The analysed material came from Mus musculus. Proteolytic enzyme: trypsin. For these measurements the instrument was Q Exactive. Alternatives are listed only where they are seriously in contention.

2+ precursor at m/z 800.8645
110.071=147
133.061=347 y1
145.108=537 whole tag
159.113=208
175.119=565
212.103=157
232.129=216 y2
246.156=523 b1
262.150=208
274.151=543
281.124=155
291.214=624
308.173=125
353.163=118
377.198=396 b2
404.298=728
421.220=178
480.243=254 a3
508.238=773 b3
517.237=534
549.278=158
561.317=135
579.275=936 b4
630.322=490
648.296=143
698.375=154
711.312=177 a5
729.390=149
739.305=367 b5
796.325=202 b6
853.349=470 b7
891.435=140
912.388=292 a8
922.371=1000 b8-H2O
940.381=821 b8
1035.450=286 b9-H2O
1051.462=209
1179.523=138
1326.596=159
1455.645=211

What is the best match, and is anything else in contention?
[iTRAQ4plex]-TMMAC[Carbamidomethyl]GGSIQTSVN [99%]